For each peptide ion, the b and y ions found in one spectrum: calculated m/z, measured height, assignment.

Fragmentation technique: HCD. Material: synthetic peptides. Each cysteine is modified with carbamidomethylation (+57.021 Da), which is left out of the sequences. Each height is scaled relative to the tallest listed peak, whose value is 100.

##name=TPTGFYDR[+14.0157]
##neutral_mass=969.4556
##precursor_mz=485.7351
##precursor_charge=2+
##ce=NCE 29
(189.13,21) (y1)
(199.11,32) (b2)
(300.16,2) (b3)
(304.16,4) (y2)
(307.65,3) (y4++)
(357.18,3) (b4)
(386.68,5) (y6++)
(435.21,89) (y7++)
(467.22,28) (y3)
(504.25,2) (b5)
(614.29,23) (y4)
(671.31,83) (y5)
(772.36,100) (y6)
(782.34,12) (b7)
(869.42,10) (y7)

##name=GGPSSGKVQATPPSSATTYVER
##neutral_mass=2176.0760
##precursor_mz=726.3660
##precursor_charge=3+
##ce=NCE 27
(175.12,1) (y1)
(299.14,1) (b4)
(435.23,1) (b10++)
(485.75,2) (b11++)
(534.28,1) (b12++)
(555.77,7) (y10++)
(566.29,1) (y4)
(571.28,1) (b7)
(604.30,100) (y11++)
(654.83,1) (y12++)
(667.34,2) (y5)
(670.35,2) (b8)
(768.39,4) (y6)
(798.41,2) (b9)
(839.43,3) (y7)
(869.45,4) (b10)
(926.46,6) (y8)
(939.98,1) (y18++)
(970.50,26) (b11)
(1013.49,4) (y9)
(1110.54,18) (y10)
(1207.60,17) (y11)

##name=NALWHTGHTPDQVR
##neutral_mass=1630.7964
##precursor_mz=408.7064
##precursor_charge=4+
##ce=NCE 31
(175.12,24) (y1)
(186.09,5) (b2)
(274.19,18) (y2)
(307.67,53) (y5++)
(358.19,7) (y6++)
(383.19,9) (y10+++)
(402.25,36) (y3)
(426.72,4) (y7++)
(445.22,15) (y11+++)
(482.91,3) (y12+++)
(505.75,16) (y9++)
(517.27,28) (y4)
(574.28,25) (y10++)
(614.33,100) (y5)
(667.32,7) (y11++)
(715.37,15) (y6)
(852.43,3) (y7)
(909.45,9) (y8)
(1010.50,8) (y9)

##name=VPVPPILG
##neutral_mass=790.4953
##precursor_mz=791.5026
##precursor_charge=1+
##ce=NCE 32
(197.13,7) (b2)
(393.25,5) (b4)
(399.26,6) (y4)
(496.31,100) (y5)
(595.38,1) (y6)
(603.39,3) (b6)
(716.47,4) (b7)

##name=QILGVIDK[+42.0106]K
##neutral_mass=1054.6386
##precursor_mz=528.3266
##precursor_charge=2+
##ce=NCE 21
(147.11,6) (y1)
(242.15,42) (b2)
(317.22,23) (y2)
(351.21,2) (y6++)
(355.23,14) (b3)
(407.76,46) (y7++)
(412.26,3) (b4)
(432.25,29) (y3)
(511.32,7) (b5)
(545.33,100) (y4)
(624.41,2) (b6)
(644.40,15) (y5)
(701.42,78) (y6)
(739.43,6) (b7)
(814.50,87) (y7)
(927.59,2) (y8)

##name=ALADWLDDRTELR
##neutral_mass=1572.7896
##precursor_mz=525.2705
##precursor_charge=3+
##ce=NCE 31
(175.12,5) (y1)
(185.13,18) (b2)
(256.17,2) (b3)
(288.20,9) (y2)
(337.70,4) (y5++)
(395.21,10) (y6++)
(452.73,3) (y7++)
(509.27,7) (y8++)
(602.31,31) (y9++)
(659.82,28) (y10++)
(695.34,100) (y11++)
(751.88,4) (y12++)

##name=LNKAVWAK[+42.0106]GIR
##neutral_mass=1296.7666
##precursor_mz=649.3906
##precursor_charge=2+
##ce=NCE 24
(175.12,10) (y1)
(228.13,15) (b2)
(288.20,3) (y2)
(345.22,19) (y3)
(356.23,17) (b3)
(427.27,36) (b4)
(515.33,12) (y4)
(526.33,43) (b5)
(535.83,90) (y9++)
(586.37,31) (y5)
(592.85,34) (y10++)
(712.41,12) (b6)
(772.45,100) (y6)
(783.45,5) (b7)
(871.51,74) (y7)
(942.55,97) (y8)
(953.56,4) (b8)
(1070.65,15) (y9)
(1123.66,5) (b10)

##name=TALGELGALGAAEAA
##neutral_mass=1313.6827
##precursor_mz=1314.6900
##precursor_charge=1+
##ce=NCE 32
(173.09,23) (b2)
(286.18,23) (b3)
(343.20,44) (b4)
(472.24,65) (b5)
(489.23,11) (y6)
(585.32,29) (b6)
(602.31,20) (y7)
(642.35,41) (b7)
(713.38,100) (b8)
(826.47,23) (b9)
(883.49,15) (b10)
(954.53,14) (b11)

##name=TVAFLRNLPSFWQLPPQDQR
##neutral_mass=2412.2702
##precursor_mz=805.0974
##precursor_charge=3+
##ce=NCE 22
(201.12,6) (b2)
(303.18,3) (y2)
(370.69,38) (y6++)
(427.23,6) (y7++)
(643.32,3) (y5)
(716.89,9) (b12++)
(740.37,100) (y6)
(749.88,12) (y12++)
(780.92,29) (b13++)
(837.46,38) (b14++)
(853.45,15) (y7)
(915.54,21) (b8)
(981.51,6) (y8)
(1107.08,3) (y18++)
(1246.69,6) (b11)
(1673.92,6) (b14)

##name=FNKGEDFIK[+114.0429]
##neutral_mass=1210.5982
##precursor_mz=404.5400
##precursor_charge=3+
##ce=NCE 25
(187.62,5) (y2++)
(261.16,100) (y1)
(262.12,8) (b2)
(288.64,3) (b5++)
(346.16,20) (b6++)
(374.24,37) (y2)
(390.21,3) (b3)
(419.69,7) (b7++)
(447.24,7) (b4)
(475.75,16) (y7++)
(521.31,2) (y3)
(532.77,4) (y8++)
(576.28,10) (b5)
(691.30,48) (b6)
(765.38,3) (y5)
(838.37,41) (b7)
(951.46,2) (b8)

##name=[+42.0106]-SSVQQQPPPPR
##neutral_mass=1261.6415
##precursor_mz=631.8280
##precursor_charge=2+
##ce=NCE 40
(175.12,17) (y1)
(217.08,3) (b2)
(272.17,7) (y2)
(282.17,3) (y5++)
(316.15,10) (b3)
(369.22,22) (y3)
(444.21,1) (b4)
(466.28,31) (y4)
(563.33,100) (y5)
(572.27,2) (b5)
(691.39,11) (y6)
(819.45,12) (y7)
(947.51,11) (y8)

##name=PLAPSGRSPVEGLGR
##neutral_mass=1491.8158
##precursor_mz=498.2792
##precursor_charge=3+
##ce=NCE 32
(175.12,3) (y1)
(211.14,32) (b2)
(282.18,13) (b3)
(402.25,6) (y4)
(514.29,2) (y10++)
(531.29,2) (y5)
(557.80,6) (y11++)
(606.33,97) (y12++)
(641.85,100) (y13++)
(698.39,40) (y14++)
(727.41,2) (y7)
(814.44,2) (y8)